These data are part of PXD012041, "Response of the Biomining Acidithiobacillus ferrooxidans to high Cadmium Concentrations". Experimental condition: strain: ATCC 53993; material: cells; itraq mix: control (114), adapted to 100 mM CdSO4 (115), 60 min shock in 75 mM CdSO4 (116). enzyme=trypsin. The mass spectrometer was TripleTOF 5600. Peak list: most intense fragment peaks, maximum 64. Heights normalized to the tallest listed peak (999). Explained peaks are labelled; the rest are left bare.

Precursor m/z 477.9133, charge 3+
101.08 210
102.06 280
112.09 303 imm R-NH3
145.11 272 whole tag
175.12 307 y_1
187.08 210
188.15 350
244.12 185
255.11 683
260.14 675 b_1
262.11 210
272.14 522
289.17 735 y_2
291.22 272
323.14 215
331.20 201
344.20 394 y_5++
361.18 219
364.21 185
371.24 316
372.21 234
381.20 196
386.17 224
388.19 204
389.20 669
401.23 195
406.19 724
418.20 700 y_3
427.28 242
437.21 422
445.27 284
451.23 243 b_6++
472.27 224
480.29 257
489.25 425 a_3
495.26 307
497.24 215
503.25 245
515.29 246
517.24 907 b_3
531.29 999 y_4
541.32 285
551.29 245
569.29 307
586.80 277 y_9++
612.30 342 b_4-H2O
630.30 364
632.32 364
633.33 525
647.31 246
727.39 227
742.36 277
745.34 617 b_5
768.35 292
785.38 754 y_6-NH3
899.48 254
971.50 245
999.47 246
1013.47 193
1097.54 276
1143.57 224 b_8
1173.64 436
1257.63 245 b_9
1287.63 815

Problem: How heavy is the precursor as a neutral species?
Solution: The neutral mass is 1430.718 Da, from (m/z − 1.00728) × 3.

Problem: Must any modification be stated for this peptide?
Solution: Yes, the following: an iTRAQ 4-plex tag on the N-terminus.

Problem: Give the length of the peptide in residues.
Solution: Number of residues: 10.

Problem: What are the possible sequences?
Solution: (+144.10)-DEQLDRLENR
Reliability: 0.99

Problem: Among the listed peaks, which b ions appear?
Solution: b1, b3, b5, b6, b8 and b9.

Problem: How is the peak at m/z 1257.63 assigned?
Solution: For m/z 1257.63, the assignment is b_9: the first 9 residues (DEQLDRLEN), charge 1+.

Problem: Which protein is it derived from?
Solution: Cell division protein ZapA (DN052_15100, A0A2W1K0U1), residues 83 to 92.

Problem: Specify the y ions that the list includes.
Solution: y1, y2, y3, y4, y5 and y9.